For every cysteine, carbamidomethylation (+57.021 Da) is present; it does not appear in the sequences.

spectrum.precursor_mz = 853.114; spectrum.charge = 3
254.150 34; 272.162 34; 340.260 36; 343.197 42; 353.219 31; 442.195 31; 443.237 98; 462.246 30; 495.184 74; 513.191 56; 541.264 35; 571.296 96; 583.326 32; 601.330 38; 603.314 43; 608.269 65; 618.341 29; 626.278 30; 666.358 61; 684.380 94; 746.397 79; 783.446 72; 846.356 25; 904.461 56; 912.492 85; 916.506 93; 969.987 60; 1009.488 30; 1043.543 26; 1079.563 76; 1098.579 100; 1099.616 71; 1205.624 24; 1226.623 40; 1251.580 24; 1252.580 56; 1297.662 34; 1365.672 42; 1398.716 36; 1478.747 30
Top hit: GLTVTFPSEQVTAQWEVLQGGGPR (prob. 90%)
Theoretical neutral mass: 2556.2973 Da | Explained intensity: 45% | Backbone bonds with an ion: 11 of 23 | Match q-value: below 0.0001 | Organism: Myxococcus xanthus | Observed mass: 2556.320 Da | Stretches of unproven order: G1-T3, V4-F6, P7-V11, G20-R24
Ions assigned:
mz,ion
1098.579,y10
443.237,y5
571.296,y6
684.380,y7
912.492,y9
783.446,y8
969.987,y18²⁺
1226.623,y11
601.330,b6-H2O
1398.716,y13
541.264,int. PSEQV
254.150,b3-H2O
272.162,b3
1297.662,y12
353.219,b4-H2O
442.195,int. PSEQ

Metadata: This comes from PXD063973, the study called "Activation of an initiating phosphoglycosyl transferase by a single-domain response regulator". The origin of the sample is Myxococcus xanthus DK 1622. Sample conditions: strain: DK1622 background; material: cells. The peptides result from digestion with trypsin. The mass spectrometer used was Orbitrap Exploris 480, with HCD as the fragmentation method.